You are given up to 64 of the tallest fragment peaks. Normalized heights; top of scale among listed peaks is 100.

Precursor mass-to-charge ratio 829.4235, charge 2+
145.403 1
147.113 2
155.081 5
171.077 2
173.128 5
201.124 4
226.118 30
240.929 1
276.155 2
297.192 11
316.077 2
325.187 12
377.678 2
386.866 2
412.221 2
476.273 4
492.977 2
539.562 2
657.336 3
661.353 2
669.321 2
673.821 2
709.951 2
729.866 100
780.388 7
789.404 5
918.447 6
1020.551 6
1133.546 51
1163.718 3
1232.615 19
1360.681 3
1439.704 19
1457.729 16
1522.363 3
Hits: {"VTPGAVSQEQGQSLEK": "99%"}
PTMs: none; Calculated monoisotopic mass: 1656.8319 Da; Error: +0.3 ppm; Explained intensity: 55%; Backbone bonds with an ion: 10 of 15; From protein: Peroxynitrite isomerase THAP4 (Thap4, Q6P3Z3); Residues: 153-168; Organism: Mus musculus; Stretches of unproven order: V1-T2, G4-A5, S7-Q8, G11-Q12, S13-L14
Ions assigned:
| m/z | ion |
|---|---|
| 1133.546 | y10 |
| 226.118 | PGA internal |
| 1439.704 | y14-H2O |
| 1232.615 | y11 |
| 1457.729 | y14 |
| 325.187 | PGAV internal |
| 918.447 | y8 |
| 155.081 | PG internal |
| 789.404 | y7 |
| 173.128 | a2 |
| 476.273 | y4 |
| 201.124 | b2 |
| 1360.681 | y13 |
| 147.113 | y1 |
| 661.353 | y6 |
| 412.221 | PGAVS internal |
| 276.155 | y2 |

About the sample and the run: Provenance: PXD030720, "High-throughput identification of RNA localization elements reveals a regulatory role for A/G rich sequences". This sample is of Mus musculus origin. Recorded for this sample: material: RNA pull-down eluate from differentiated neuronal cell lysate; extract: desthiobiotinylated RNA affinity purification. The digesting enzyme was trypsin. Acquired on Q Exactive HF. Fragment m/z values are singly charged equivalents where a charge could be assigned, and as recorded otherwise.